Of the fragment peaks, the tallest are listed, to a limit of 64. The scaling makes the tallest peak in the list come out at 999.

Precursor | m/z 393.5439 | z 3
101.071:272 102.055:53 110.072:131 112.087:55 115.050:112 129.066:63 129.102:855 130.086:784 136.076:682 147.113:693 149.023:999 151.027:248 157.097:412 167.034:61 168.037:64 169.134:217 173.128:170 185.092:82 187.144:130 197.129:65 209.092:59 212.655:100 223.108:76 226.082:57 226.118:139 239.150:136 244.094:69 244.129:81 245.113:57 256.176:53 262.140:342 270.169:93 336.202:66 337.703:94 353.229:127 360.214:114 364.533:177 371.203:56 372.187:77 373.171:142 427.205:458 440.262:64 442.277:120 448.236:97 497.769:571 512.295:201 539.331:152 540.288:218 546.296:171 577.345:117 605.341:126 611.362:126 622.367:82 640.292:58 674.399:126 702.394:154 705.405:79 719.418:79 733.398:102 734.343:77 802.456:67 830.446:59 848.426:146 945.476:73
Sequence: SPVRVSYQDK
Reliability: very high
Modified residues: none
Chemical formula: C51H83N15O17
Theoretical neutral mass: 1177.6091 Da
Bonds covered: 7 of 9
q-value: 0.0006
Protein match: SMB domain-containing protein (F6VTD3)
Precursor neutral mass: 1177.610 Da
Order not shown by the fragments: S6-Q8
Fragment annotation:
| m/z | ion |
|---|---|
| 101.07 | immonium Q |
| 112.09 | immonium R-NH3 |
| 129.10 | y1-H2O+ |
| 130.09 | y1-NH3+ |
| 136.08 | immonium Y |
| 147.11 | y1+ |
| 157.10 | a2+ |
| 185.09 | b2+ |
| 244.13 | y2-H2O+ |
| 245.11 | y2-NH3+ |
| 262.14 | y2+ |
| 270.17 | b5++ |
| 353.23 | PVR internal |
| 364.53 | y9+++ |
| 372.19 | y3-H2O+ |
| 373.17 | y3-NH3+ |
| 440.26 | b4+ |
| 442.28 | VRVS internal |
| 448.24 | y7++ |
| 497.77 | y8++ |
| 539.33 | b5+ |
| 546.30 | y9++ |
| 640.29 | y5+ |
| 702.39 | PVRVSY internal |

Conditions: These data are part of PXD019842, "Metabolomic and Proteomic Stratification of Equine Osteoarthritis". Taxon: Equus caballus. Conditions of this sample: material: synovial fluid; extract: ProteoMiner depleted. Digested with trypsin. Measured on Q Exactive.